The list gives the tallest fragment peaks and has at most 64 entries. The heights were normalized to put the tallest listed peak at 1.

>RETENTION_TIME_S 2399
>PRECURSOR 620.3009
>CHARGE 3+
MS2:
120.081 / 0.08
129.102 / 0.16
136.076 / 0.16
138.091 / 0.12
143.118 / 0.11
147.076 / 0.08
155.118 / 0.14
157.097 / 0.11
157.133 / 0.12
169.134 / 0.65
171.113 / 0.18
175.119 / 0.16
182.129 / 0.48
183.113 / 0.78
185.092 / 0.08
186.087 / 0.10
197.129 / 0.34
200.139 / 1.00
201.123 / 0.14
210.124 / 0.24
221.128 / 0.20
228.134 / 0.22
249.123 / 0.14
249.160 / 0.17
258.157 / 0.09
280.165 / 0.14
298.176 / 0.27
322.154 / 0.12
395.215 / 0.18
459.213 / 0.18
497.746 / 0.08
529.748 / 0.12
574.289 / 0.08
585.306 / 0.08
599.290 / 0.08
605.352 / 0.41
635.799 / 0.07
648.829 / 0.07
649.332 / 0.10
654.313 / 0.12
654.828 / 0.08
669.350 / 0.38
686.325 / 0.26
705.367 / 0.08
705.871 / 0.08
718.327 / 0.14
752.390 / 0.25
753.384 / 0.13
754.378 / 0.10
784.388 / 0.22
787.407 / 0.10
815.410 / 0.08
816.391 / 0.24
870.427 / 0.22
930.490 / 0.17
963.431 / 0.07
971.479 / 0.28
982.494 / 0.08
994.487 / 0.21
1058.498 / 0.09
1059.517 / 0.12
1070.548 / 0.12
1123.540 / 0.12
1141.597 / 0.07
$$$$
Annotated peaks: y1 +R = 175.119; y2 +M(ox) = 322.154; y3 +H = 459.213; y5 +PI = 669.350; y6 +M(ox) = 816.391; y9 2+ +GGQ = 529.748; y12 2+ +TFE = 718.327; b2 +QV = 228.134; y2-CH4SO = 258.157; y3-CH4SO = 395.215; y5-CH4SO = 605.352; y6-CH4SO = 752.390; y9-CH4SO = 994.487; y9-CH4SO 2+ = 497.746; y10-CH4SO = 1123.540; y12-CH4SO 2+ = 686.325; b2-H2O = 210.124; b7-NH3 = 784.388; a2 = 200.139; int(PVT-H2O) = 280.165; int(PVT) = 298.176; int(PVTFE) = 574.289; immonium F = 120.081; y6-CH4SO isotope = 753.384; y6-CH4SO 2nd isotope = 754.378
Rank 1: QVPVTFEGGQM(ox)PIHM(ox)R (confidence 99%)
Chemical formula: C80H127N23O24S2
Intensity explained: 46%
Backbone bonds with an ion: 8 of 15
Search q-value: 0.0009
Species: Mycobacterium tuberculosis
Order not shown by the fragments: Q1-V2, P3-V4, T5-E7, G8-Q10, P12-I13

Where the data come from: In terms of species, the sample is from Mycobacterium tuberculosis TBR27. Recorded for this sample: material: inner membrane domain fraction; medium: Middlebrook 7H9 with OADC. The enzyme used for digestion was trypsin. The instrument was Q Exactive.